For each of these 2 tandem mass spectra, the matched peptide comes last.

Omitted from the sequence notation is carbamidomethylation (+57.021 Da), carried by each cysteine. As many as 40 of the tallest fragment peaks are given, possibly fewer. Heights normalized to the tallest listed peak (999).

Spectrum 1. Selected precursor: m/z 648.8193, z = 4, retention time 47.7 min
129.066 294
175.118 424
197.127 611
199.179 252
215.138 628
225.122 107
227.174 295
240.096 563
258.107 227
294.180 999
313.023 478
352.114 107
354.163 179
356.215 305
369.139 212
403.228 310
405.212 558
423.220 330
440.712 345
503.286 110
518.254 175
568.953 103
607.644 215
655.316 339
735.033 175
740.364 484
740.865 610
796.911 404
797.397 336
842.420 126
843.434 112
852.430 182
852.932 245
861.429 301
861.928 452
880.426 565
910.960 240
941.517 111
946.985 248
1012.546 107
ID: EIEQEAAVELSQLRDPQHDLDR with an M+1 precursor 0.90
Fragment annotation:
129.066 294 ?
175.118 424 y1
197.127 611 ?
199.179 252 ?
215.138 628 a2
225.122 107 b2-H2O
227.174 295 ?
240.096 563 ?
258.107 227 ?
294.180 999 ?
313.023 478 ?
352.114 107 ?
354.163 179 b3-H2O
356.215 305 ?
369.139 212 ?
403.228 310 y3
405.212 558 ?
423.220 330 ?
440.712 345 y7(2+)
503.286 110 ?
518.254 175 y4
568.953 103 ?
607.644 215 y15(3+)
655.316 339 y5
735.033 175 ?
740.364 484 y12(2+)
740.865 610 y12(2+) M+1
796.911 404 y13(2+)
797.397 336 ?
842.420 126 ?
843.434 112 ?
852.430 182 y14-H2O(2+)
852.932 245 y14-H2O(2+) M+1
861.429 301 y14(2+)
861.928 452 y14(2+) M+1
880.426 565 y7
910.960 240 y15(2+)
941.517 111 ?
946.985 248 ?
1012.546 107 ?

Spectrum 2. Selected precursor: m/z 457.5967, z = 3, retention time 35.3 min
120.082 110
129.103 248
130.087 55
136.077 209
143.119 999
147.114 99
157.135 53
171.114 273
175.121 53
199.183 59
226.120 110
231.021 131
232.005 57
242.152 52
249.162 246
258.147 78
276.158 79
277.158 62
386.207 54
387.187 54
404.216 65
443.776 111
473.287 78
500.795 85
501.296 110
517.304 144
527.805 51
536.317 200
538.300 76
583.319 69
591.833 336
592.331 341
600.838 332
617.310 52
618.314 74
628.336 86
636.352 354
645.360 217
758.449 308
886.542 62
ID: GLEANKLQLQEK 0.99
Fragment annotation:
120.082 110 ?
129.103 248 y1-H2O
130.087 55 y1-NH3
136.077 209 ?
143.119 999 a2
147.114 99 y1
157.135 53 ?
171.114 273 b2
175.121 53 ?
199.183 59 ?
226.120 110 ?
231.021 131 ?
232.005 57 ?
242.152 52 internal LQ
249.162 246 ?
258.147 78 y2-H2O
276.158 79 y2
277.158 62 ?
386.207 54 y3-H2O
387.187 54 y3-NH3
404.216 65 y3
443.776 111 y7(2+)
473.287 78 ?
500.795 85 y8(2+)
501.296 110 ?
517.304 144 y4
527.805 51 y9-NH3(2+)
536.317 200 y9(2+)
538.300 76 ?
583.319 69 ?
591.833 336 y10-H2O(2+)
592.331 341 y10-NH3(2+)
600.838 332 y10(2+)
617.310 52 ?
618.314 74 ?
628.336 86 y5-NH3
636.352 354 ?
645.360 217 y5
758.449 308 y6
886.542 62 y7

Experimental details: Organism of origin: Homo sapiens. Proteolysis was carried out with trypsin. Precursor fragmentation: HCD.